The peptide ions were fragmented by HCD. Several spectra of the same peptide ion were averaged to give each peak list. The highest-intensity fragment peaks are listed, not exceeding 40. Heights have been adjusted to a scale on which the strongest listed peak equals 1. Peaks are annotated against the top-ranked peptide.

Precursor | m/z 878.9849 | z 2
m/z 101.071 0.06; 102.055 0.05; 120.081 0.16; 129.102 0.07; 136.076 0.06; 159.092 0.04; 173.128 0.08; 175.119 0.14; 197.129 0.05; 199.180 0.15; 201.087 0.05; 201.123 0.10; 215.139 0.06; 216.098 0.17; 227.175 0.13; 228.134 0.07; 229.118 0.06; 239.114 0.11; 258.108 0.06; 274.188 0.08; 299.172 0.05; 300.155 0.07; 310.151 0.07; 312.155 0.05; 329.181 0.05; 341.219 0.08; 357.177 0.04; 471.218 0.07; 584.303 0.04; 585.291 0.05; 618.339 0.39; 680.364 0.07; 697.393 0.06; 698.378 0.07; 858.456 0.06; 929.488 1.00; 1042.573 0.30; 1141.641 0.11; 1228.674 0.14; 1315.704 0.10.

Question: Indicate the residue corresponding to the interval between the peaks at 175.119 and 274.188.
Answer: Peak-to-peak difference 99.069; matches valine (V), residue mass 99.068.

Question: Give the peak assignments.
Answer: y1 +R at 175.119; y2 +V at 274.188; y5 +GLC(+71.04) at 618.339; y8 +PVD at 929.488; y9 +I at 1042.573; y10 +V at 1141.641; y11 +S at 1228.674; y12 +S at 1315.704; b2 +IL at 227.175; b3 +N at 341.219; b7-H2O at 697.393; b7-NH3 at 698.378; a2 at 199.180; int(PV) at 197.129; int(NT) at 216.098; int(LN) at 228.134; int(PVD) at 312.155; int(LNT) at 329.181

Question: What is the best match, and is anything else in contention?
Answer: ILNTSSVIPVDGLC(+71.04)VR (firm, 99%)

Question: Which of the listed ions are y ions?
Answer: y1, y2, y5, y8, y9, y10, y11 and y12.

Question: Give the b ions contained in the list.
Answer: b2 and b3.

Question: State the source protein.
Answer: Aspartate-semialdehyde dehydrogenase (asd, P0A9Q9), residues 252 to 267.

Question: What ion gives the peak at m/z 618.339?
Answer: m/z 618.339 = y5; the last 5 residues (GLCVR), charge 1+.